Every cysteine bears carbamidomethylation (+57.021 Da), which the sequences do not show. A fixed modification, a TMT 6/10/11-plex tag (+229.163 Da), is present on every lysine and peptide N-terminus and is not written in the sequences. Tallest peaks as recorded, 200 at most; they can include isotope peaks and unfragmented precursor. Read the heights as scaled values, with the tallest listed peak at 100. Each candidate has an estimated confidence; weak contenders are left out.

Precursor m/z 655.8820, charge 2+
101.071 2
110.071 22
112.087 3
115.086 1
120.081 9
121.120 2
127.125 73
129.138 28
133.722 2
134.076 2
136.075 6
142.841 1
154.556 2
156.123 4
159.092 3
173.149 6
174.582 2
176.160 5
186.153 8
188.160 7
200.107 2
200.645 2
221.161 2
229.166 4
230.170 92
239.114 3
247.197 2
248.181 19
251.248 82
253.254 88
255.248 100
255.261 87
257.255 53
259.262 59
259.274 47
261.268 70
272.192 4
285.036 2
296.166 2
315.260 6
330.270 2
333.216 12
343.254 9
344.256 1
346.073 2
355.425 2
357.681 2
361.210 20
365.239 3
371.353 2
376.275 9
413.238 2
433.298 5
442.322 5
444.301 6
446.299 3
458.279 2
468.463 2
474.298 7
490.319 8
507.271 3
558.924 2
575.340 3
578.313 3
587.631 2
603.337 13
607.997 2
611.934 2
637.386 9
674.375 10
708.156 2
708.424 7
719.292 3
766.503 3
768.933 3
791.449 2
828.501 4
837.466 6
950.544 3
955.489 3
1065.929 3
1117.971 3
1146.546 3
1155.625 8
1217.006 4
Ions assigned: 376.275 [y1 +K]; 490.319 [y2 +N]; 637.386 [y3 +F]; 708.424 [y4 +A]; 837.466 [y5 +E]; 950.544 [y6 +L]; 361.210 [b1 +M]; 474.298 [b2 +L]; 603.337 [b3 +E]; 674.375 [b4 +A]; 333.216 [a1]; 446.299 [a2]; 575.340 [a3]; 120.081 [imm(F)]; 230.170 [whole tag]; 127.125 [reporter ion]; 129.138 [reporter ion]
Match: MLEAFNK (confidence 0.55); alternatively MIEAFGGK (confidence 0.30)
More than one sequence is compatible with the scan.

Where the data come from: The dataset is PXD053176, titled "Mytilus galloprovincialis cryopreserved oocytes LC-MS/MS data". Taxon: Mytilus galloprovincialis. Sample conditions: material: oocytes; multiplexed conditions: seawater control, DMSO 1.5 M, ethylene glycol 1.5 M, each cryoprotectant with flash freezing or monitored slow freezing; fraction: 7. The peptides come from proteins digested with trypsin. What were the spectra measured on? LTQ Orbitrap Elite.